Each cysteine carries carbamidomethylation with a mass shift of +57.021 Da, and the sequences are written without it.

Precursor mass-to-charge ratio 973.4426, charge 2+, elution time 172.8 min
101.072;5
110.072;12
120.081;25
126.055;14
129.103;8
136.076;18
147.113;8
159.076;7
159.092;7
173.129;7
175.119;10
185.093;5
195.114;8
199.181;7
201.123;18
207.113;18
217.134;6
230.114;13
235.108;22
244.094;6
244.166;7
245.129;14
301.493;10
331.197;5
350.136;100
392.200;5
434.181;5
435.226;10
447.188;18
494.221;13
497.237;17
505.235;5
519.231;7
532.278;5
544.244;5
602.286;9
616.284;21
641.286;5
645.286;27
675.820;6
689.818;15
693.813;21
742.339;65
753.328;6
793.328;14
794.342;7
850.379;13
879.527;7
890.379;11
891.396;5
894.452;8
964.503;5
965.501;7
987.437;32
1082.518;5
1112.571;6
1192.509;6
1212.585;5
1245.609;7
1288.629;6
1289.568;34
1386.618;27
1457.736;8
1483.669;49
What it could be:
1. SFDIPPPPMQSDHPFFS: 90%
Chemical formula: C91H124N20O26S
Calculated mass: 1944.8716 Da
Mass error: -0.5 ppm
Cleavages seen: 7 of 16
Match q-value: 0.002
Precursor neutral mass: 1944.871 Da
Specificity: one end was not made by the enzyme
Stretches of unproven order: S1-F2, P8-H13, P14-S17
Annotated peaks:
m/z 497.237: y(4)
m/z 1192.509: y(10)
m/z 1289.568: y(11)
m/z 645.286: y(11)²⁺
m/z 1386.618: y(12)
m/z 693.813: y(12)²⁺
m/z 1483.669: y(13)
m/z 742.339: y(13)²⁺
m/z 235.108: b(2)
m/z 350.136: b(3)
m/z 616.284: y(5)-H2O
m/z 207.113: a(2)
m/z 195.114: int PP
m/z 217.134: int PF-CO
m/z 245.129: int PF
m/z 392.200: int PFF
m/z 101.072: Imm-Q
m/z 110.072: Imm-H
m/z 120.081: Imm-F

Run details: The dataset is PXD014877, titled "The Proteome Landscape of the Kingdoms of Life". Conditions of this sample: organism: Gallus gallus; fraction: high-pH fraction 7. The protease here was trypsin. The spectra come from Q Exactive, and fragmentation was by HCD.